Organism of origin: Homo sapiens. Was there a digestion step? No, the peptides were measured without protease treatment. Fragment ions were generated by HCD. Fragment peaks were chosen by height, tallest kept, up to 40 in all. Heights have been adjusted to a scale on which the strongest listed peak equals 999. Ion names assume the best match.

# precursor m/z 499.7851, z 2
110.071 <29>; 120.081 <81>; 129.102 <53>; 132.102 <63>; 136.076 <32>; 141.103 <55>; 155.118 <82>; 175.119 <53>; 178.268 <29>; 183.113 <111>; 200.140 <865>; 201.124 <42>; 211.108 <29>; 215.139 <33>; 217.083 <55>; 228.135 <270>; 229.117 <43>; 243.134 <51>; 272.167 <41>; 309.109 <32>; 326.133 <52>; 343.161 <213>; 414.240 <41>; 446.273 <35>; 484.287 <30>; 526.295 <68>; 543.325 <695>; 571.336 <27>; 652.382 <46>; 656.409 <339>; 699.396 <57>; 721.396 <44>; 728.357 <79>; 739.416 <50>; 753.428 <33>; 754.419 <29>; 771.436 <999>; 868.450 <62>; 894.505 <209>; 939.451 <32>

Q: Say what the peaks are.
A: 175.119 is y1 | 183.113 is internal SL-H2O | 200.140 is a2 | 201.124 is internal SL | 211.108 is b2-NH3 | 228.135 is b2 | 229.117 is internal ID | 272.167 is y5++ | 326.133 is b3-NH3 | 343.161 is b3 | 446.273 is y4 | 526.295 is y5-NH3 | 543.325 is y5 | 656.409 is y6 | 753.428 is y7-H2O | 771.436 is y7

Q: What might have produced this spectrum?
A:
* NIDLPASLR (high, 99%)

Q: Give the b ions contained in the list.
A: b2 and b3.

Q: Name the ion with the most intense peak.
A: m/z 771.436 is due to y7, that is, the last 7 residues (DLPASLR), charge 1+.

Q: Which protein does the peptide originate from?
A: Arginine/serine-rich protein 1 (RSRP1, Q9BUV0), residues 194 to 202.

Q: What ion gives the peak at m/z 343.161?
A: m/z: 343.161 | Ion: b3 | Description: the first 3 residues (NID), charge 1+